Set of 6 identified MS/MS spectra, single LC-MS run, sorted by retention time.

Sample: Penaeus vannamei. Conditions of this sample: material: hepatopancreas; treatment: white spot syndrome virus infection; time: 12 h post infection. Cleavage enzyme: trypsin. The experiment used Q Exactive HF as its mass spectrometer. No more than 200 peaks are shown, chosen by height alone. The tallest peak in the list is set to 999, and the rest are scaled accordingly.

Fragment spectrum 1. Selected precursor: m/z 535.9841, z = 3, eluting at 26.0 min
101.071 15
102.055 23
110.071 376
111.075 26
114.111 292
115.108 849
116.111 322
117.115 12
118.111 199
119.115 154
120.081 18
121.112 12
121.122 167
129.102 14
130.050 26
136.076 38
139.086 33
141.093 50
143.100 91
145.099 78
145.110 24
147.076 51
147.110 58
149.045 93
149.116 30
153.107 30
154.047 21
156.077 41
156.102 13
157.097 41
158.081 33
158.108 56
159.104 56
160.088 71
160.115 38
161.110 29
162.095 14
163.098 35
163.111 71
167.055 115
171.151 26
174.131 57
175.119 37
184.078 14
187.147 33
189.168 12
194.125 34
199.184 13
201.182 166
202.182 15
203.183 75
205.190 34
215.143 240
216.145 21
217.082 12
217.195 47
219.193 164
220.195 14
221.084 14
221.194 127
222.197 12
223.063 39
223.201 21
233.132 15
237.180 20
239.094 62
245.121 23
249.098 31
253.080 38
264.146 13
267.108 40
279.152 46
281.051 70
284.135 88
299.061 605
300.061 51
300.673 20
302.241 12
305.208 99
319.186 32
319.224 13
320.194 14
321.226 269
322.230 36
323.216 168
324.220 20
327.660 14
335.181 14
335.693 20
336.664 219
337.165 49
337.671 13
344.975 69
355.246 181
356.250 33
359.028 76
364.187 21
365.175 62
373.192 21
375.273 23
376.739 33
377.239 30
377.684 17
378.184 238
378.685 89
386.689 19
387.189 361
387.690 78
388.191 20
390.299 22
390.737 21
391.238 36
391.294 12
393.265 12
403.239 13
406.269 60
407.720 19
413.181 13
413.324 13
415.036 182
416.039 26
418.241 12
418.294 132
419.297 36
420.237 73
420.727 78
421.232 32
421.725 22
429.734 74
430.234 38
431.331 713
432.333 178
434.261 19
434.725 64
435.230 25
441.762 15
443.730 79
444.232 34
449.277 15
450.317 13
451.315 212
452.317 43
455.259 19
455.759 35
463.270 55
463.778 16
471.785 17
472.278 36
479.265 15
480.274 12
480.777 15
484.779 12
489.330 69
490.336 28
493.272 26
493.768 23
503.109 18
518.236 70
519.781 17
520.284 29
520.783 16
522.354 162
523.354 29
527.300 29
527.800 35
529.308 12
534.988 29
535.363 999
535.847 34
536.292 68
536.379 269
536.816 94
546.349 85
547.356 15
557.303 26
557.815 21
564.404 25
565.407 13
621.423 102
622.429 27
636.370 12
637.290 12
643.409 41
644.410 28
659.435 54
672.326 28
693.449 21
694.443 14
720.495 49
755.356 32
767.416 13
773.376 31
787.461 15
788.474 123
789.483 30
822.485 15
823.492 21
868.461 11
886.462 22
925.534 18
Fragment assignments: 451.315 y(1) +K(+304.21); 522.354 y(2) +A; 621.423 y(3) +V; 720.495 y(4) +V; 420.237 b(1) +(+304.21)-D; 557.303 b(2) +H; 279.152 b(2)^2; 672.326 b(3) +D; 336.664 b(3)^2; 773.376 b(4) +T; 387.189 b(4)^2; 886.462 b(5) +I; 443.730 b(5)^2; 493.272 b(6)^2 +V; 327.660 b(3)-H2O^2; 755.356 b(4)-H2O; 378.184 b(4)-H2O^2; 868.461 b(5)-H2O; 434.725 b(5)-H2O^2; 529.308 a(2); 110.071 immonium H; 114.111 tag reporter; 115.108 tag reporter; 116.111 tag reporter; 117.115 tag reporter; 118.111 tag reporter; 119.115 tag reporter; 121.112 tag reporter; 121.122 tag reporter; 111.075 immonium H isotope; 337.165 b(3)^2 isotope; 337.671 b(3)^2 2nd isotope; 378.685 b(4)-H2O^2 isotope; 387.690 b(4)^2 isotope; 388.191 b(4)^2 2nd isotope; 435.230 b(5)-H2O^2 isotope; 444.232 b(5)^2 isotope; 452.317 y(1) isotope; 523.354 y(2) isotope; 622.429 y(3) isotope
Ranking:
1. (+304.21)-DHDTIVVAK(+304.21) - high, 99%
Formula: C57[13C]14H120N18[15N]2O21 | Share of listed intensity explained: 33%

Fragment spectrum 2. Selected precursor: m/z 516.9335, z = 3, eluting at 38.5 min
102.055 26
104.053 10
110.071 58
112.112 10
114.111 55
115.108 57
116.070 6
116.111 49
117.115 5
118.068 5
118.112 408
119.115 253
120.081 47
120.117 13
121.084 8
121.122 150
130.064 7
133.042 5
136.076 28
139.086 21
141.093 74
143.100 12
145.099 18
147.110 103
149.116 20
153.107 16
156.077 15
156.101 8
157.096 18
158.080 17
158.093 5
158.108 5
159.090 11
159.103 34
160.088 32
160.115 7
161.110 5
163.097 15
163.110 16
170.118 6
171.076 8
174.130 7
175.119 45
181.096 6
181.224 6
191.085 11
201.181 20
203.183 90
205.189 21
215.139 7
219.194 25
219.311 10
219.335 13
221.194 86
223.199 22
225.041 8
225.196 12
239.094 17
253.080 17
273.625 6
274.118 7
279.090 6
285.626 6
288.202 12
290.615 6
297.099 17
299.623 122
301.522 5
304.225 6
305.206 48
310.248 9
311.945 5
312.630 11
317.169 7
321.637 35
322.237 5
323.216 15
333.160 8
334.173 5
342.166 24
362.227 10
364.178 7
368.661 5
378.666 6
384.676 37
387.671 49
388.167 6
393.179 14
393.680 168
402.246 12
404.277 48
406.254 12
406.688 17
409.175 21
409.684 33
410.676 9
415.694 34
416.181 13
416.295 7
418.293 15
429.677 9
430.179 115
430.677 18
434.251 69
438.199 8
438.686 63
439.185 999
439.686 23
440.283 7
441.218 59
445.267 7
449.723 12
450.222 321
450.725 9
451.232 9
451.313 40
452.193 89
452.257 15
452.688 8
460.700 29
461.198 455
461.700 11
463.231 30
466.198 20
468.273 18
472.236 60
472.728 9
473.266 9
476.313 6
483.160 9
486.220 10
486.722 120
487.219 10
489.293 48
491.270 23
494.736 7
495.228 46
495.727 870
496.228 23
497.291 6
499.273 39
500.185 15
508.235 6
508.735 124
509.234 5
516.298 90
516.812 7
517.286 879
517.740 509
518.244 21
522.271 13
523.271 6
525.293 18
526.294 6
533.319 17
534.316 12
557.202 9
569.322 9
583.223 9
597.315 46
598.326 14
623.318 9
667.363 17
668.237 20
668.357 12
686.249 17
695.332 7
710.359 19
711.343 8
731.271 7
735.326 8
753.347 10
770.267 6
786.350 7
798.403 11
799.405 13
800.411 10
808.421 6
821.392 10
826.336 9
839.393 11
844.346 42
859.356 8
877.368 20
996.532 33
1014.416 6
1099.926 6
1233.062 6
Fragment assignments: 175.119 y(1) +R; 451.232 y(3) +FE; 522.271 y(4) +A; 623.318 y(5) +T; 710.359 y(6) +S; 839.393 y(7) +E; 468.273 b(1) +(+304.21)-Y; 597.315 b(2) +E; 158.093 y(1)-NH3; 821.392 y(7)-H2O; 440.283 a(1); 569.322 a(2); 102.055 immonium E; 136.076 immonium Y; 114.111 tag reporter; 115.108 tag reporter; 116.111 tag reporter; 117.115 tag reporter; 118.112 tag reporter; 119.115 tag reporter; 120.117 tag reporter; 121.122 tag reporter; 523.271 y(4) isotope
Ranking:
1. (+304.21)-YEIESTAFER - fairly high, 90%
Formula: C62[13C]7H105N16[15N]O23 | Share of listed intensity explained: 14%

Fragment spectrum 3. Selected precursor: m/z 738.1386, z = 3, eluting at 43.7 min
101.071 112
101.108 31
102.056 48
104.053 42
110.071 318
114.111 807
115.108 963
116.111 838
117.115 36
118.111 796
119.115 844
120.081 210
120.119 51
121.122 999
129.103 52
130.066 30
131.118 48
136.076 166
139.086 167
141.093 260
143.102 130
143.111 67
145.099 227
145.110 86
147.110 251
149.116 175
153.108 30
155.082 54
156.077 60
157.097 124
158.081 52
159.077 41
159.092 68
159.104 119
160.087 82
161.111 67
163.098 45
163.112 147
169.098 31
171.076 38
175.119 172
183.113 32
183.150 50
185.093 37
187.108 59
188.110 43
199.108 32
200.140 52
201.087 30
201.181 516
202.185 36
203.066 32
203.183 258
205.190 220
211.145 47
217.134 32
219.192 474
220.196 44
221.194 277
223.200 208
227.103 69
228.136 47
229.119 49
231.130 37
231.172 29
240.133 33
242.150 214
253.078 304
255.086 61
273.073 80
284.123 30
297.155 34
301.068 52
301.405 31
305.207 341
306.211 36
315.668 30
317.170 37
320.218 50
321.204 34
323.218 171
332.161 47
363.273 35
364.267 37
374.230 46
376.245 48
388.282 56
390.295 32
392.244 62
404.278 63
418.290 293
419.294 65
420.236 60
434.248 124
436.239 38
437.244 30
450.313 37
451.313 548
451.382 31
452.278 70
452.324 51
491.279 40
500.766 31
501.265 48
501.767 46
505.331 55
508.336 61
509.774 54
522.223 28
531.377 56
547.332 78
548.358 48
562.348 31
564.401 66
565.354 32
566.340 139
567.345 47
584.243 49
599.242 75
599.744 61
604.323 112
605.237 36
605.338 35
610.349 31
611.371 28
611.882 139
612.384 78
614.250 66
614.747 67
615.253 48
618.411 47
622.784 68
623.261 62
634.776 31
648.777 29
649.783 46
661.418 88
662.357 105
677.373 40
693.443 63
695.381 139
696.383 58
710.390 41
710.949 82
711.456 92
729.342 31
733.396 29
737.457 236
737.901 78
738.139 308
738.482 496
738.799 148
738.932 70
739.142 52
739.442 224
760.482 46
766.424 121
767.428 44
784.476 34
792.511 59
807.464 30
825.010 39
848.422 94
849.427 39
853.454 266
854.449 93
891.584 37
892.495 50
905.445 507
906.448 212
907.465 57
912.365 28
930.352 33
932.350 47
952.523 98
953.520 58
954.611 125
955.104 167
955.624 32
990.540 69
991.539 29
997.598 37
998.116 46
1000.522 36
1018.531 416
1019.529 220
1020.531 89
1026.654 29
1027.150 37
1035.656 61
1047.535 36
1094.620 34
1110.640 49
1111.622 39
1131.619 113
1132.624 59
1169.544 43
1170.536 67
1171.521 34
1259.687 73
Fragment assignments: 451.313 y(1) +K(+304.21); 564.401 y(2) +L; 693.443 y(3) +E; 792.511 y(4) +V; 891.584 y(5) +V; 392.244 b(1) +(+304.21)-S; 505.331 b(2) +L; 618.411 b(3) +I; 611.882 b(6)^2 +GK(+304.21)D; 661.418 b(7)^2 +V; 710.949 b(8)^2 +V; 760.482 b(9)^2 +V; 825.010 b(10)^2 +E; 738.139 prec^3; 102.056 immonium E; 114.111 tag reporter; 115.108 tag reporter; 116.111 tag reporter; 117.115 tag reporter; 118.111 tag reporter; 119.115 tag reporter; 120.119 tag reporter; 121.122 tag reporter; 612.384 b(6)^2 isotope; 711.456 b(8)^2 isotope
Ranking:
1. (+304.21)-SLIGK(+304.21)DVVVELK(+304.21) - fairly high, 90%
Formula: C80[13C]21H178N23[15N]3O27 | Share of listed intensity explained: 31% | Species: Penaeus vannamei

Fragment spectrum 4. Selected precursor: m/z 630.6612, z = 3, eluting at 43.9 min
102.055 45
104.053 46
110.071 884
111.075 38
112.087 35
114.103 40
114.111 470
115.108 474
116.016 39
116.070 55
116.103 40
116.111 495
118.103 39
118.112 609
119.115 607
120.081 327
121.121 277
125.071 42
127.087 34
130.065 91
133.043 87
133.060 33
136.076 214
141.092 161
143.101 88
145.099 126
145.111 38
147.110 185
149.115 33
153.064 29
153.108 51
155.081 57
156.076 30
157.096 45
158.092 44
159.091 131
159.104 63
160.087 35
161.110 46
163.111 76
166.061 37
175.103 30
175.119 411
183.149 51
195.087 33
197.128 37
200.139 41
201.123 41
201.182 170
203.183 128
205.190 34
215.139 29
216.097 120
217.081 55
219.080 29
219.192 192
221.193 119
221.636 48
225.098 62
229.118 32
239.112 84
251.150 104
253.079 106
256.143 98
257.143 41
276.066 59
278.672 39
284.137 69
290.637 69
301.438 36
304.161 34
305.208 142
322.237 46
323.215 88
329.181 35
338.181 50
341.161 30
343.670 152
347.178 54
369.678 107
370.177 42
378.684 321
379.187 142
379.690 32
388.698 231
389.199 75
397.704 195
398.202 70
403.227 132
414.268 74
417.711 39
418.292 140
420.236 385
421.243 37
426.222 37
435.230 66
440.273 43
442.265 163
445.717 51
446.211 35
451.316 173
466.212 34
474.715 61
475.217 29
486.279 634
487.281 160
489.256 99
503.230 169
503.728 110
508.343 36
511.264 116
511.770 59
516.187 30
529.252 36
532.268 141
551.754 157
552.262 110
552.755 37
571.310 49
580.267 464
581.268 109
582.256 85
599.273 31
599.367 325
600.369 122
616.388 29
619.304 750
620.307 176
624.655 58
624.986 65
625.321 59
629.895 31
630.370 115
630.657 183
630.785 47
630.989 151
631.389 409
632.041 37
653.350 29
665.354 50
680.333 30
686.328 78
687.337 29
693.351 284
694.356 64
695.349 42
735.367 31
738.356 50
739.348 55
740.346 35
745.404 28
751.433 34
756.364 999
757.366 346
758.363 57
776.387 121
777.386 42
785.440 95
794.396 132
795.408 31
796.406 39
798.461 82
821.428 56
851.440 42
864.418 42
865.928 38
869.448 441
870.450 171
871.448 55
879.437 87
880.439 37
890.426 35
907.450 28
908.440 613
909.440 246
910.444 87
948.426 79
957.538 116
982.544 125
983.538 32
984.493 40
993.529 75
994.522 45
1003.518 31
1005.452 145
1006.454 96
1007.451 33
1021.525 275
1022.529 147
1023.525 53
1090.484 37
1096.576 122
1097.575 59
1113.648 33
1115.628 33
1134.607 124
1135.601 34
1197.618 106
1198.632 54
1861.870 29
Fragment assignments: 175.119 y(1) +R; 304.161 y(2) +E; 403.227 y(3) +V; 532.268 y(4) +E; 619.304 y(5) +S; 756.364 y(6) +H; 378.684 y(6)^2; 869.448 y(7) +L; 435.230 y(7)^2; 982.544 y(8) +L; 1096.576 y(9) +N; 1197.618 y(10) +T; 420.236 b(1) +(+304.21)-D; 580.267 b(2) +C(+57.02); 693.351 b(3) +I; 794.396 b(4) +T; 908.440 b(5) +N; 1021.525 b(6) +L; 1134.607 b(7) +L; 158.092 y(1)-NH3; 738.356 y(6)-H2O; 739.348 y(6)-NH3; 369.678 y(6)-H2O^2; 851.440 y(7)-H2O; 426.222 y(7)-H2O^2; 776.387 b(4)-H2O; 890.426 b(5)-H2O; 1003.518 b(6)-H2O; 735.367 b(10)-H2O^2; 665.354 a(3); 993.529 a(6); 624.655 prec-H2O^3; 630.657 prec^3; 197.128 int IT-H2O; 201.123 int EV-CO; 215.139 int IT; 216.097 int TN; 217.081 int SE; 225.098 int HS; 229.118 int EV; 251.150 int LH; 329.181 int ITN; 338.181 int LHS; 442.265 int ITNL; 102.055 immonium E; 110.071 immonium H; 112.087 immonium R-NH3; 133.043 immonium C(cam); 114.103 tag reporter; 114.111 tag reporter; 115.108 tag reporter; 116.103 tag reporter; 116.111 tag reporter; 118.103 tag reporter; 118.112 tag reporter; 119.115 tag reporter; 121.121 tag reporter; 111.075 immonium H isotope; 370.177 y(6)-H2O^2 isotope; 379.187 y(6)^2 isotope; 379.690 y(6)^2 2nd isotope; 421.243 b(1) isotope; 581.268 b(2) isotope; 620.307 y(5) isotope; 624.986 prec-H2O^3 isotope; 625.321 prec-H2O^3 2nd isotope; 630.989 prec^3 isotope; 694.356 b(3) isotope; 740.346 y(6)-NH3 isotope; 757.366 y(6) isotope; 758.363 y(6) 2nd isotope; 777.386 b(4)-H2O isotope; 870.450 y(7) isotope; 871.448 y(7) 2nd isotope; 909.440 b(5) isotope; 910.444 b(5) 2nd isotope; 1022.529 b(6) isotope; 1023.525 b(6) 2nd isotope; 1097.575 y(9) isotope; 1135.601 b(7) isotope
Ranking:
1. (+304.21)-DC(+57.02)ITNLLHSEVER - high, 99%
Formula: C72[13C]7H132N23[15N]O27S | Share of listed intensity explained: 58%

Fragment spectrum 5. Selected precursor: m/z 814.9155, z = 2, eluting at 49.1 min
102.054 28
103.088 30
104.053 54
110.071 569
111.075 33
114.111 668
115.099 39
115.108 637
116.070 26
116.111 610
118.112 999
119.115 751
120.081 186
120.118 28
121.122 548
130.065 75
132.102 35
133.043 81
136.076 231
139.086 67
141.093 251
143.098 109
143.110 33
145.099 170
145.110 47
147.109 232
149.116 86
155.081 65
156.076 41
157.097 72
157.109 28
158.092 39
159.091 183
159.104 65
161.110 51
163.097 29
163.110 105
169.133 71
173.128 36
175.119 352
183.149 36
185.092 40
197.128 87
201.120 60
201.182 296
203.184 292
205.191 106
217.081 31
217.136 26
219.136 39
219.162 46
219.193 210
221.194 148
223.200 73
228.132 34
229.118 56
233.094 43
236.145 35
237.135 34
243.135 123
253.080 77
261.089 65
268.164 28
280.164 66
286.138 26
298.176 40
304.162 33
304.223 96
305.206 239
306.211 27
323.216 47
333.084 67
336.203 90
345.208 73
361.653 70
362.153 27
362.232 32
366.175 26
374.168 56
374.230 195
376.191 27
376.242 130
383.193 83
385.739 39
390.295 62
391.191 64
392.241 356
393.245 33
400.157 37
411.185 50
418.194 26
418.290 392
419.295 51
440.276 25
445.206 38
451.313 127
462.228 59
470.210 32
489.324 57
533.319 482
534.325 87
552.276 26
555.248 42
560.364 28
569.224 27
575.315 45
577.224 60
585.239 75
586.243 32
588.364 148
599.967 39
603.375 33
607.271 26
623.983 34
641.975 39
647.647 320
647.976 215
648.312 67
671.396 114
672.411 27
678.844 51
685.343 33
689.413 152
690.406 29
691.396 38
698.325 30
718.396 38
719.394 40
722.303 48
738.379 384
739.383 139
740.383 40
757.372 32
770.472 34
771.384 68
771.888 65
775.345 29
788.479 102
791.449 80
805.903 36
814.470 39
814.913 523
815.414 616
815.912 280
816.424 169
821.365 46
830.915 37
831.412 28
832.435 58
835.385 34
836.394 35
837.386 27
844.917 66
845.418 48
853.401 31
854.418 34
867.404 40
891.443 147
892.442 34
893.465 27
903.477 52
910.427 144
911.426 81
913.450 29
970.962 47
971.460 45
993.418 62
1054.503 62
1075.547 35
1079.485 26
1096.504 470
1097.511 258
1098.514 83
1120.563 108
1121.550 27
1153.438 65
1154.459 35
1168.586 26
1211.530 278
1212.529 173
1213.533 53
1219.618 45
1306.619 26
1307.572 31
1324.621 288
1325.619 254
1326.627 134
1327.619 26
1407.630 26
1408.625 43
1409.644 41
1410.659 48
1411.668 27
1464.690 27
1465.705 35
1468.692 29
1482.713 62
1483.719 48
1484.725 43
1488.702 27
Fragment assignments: 175.119 y(1) +R; 304.162 y(2) +E; 391.191 y(3) +S; 462.228 y(4) +A; 575.315 y(5) +L; 738.379 y(6) +Y; 853.401 y(7) +D; 910.427 y(8) +G; 1096.504 y(9) +W; 1211.530 y(10) +D; 418.290 b(1) +(+304.21)-I; 533.319 b(2) +D; 719.394 b(3) +W; 891.443 b(5) +GD; 1054.503 b(6) +Y; 158.092 y(1)-NH3; 374.168 y(3)-NH3; 445.206 y(4)-NH3; 835.385 y(7)-H2O; 418.194 y(7)-H2O^2; 1079.485 y(9)-NH3; 390.295 a(1); 691.396 a(3); 805.903 prec-H2O^2; 814.913 prec^2; 102.054 immonium E; 136.076 immonium Y; 159.091 immonium W; 114.111 tag reporter; 115.108 tag reporter; 116.111 tag reporter; 118.112 tag reporter; 119.115 tag reporter; 120.118 tag reporter; 121.122 tag reporter; 419.295 b(1) isotope; 534.325 b(2) isotope; 739.383 y(6) isotope; 740.383 y(6) 2nd isotope; 815.414 prec^2 isotope; 815.912 prec^2 2nd isotope; 836.394 y(7)-H2O isotope; 892.442 b(5) isotope; 911.426 y(8) isotope; 1097.511 y(9) isotope; 1098.514 y(9) 2nd isotope; 1212.529 y(10) isotope; 1213.533 y(10) 2nd isotope
Ranking:
1. (+304.21)-IDWGDYLASER - high, 99%
Formula: C66[13C]7H109N18[15N]O23 | Share of listed intensity explained: 48%

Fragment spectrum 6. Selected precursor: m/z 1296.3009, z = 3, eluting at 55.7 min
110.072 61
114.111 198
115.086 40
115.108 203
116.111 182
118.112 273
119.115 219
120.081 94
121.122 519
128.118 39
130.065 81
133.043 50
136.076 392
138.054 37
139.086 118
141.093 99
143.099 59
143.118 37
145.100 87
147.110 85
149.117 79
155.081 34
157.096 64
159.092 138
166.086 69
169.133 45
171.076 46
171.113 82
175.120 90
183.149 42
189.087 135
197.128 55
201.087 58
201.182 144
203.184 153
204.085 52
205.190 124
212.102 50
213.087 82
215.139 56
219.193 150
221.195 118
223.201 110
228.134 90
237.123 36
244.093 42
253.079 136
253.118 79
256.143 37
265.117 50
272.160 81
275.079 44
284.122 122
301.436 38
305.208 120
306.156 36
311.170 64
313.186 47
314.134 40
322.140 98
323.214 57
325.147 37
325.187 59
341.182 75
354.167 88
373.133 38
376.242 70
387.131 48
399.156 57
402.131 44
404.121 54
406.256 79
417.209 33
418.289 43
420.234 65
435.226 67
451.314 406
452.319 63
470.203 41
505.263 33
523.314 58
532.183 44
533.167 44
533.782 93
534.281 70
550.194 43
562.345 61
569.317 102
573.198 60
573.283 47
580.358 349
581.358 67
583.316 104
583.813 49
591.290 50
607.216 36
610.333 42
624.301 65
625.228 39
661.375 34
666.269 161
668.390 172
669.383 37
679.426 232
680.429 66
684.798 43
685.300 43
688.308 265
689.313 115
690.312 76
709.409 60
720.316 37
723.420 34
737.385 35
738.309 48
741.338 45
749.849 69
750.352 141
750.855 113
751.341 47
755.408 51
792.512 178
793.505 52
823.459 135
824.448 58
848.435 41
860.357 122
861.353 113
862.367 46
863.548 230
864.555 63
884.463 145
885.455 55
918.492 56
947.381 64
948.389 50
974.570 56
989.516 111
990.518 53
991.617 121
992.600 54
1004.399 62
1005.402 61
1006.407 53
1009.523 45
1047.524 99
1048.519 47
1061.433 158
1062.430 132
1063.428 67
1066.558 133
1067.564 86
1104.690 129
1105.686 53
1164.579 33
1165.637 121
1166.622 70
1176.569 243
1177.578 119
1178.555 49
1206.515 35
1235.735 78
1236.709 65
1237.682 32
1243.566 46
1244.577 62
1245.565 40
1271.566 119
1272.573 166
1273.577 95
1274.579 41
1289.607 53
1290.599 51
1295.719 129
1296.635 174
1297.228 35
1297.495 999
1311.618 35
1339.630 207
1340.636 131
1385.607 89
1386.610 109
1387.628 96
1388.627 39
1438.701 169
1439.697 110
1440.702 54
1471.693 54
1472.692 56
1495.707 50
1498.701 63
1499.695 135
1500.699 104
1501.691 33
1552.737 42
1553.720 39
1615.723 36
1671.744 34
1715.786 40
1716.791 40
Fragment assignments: 451.314 y(1) +K(+304.21); 580.358 y(2) +E; 679.426 y(3) +V; 792.512 y(4) +L; 863.548 y(5) +A; 1104.690 y(7) +LQ; 1235.735 y(8) +M; 406.256 b(1) +(+304.21)-T; 569.317 b(2) +Y; 668.390 b(3) +V; 884.463 b(5) +SE; 1047.524 b(6) +Y; 1176.569 b(7) +E; 1339.630 b(8) +Y; 1438.701 b(9) +V; 1495.707 b(10) +G; 1552.737 b(11) +G; 562.345 y(2)-H2O; 974.570 y(6)-NH3; 313.186 int LQA; 373.133 int NEE; 404.121 int C(+57.02)NE; 533.167 int C(+57.02)NEE; 133.043 immonium C(cam); 136.076 immonium Y; 114.111 tag reporter; 115.108 tag reporter; 116.111 tag reporter; 118.112 tag reporter; 119.115 tag reporter; 121.122 tag reporter; 452.319 y(1) isotope; 581.358 y(2) isotope; 680.429 y(3) isotope; 864.555 y(5) isotope; 1048.519 b(6) isotope; 1105.686 y(7) isotope; 1177.578 b(7) isotope; 1340.636 b(8) isotope; 1439.697 b(9) isotope; 1440.702 b(9) 2nd isotope
Ranking:
1. (+304.21)-TYVSEYEYVGGYYGAC(+57.02)NEELMLQALVEK(+304.21) - high, 99%
Formula: C161[13C]14H264N38[15N]2O55S2 | Share of listed intensity explained: 33% | Species: Penaeus vannamei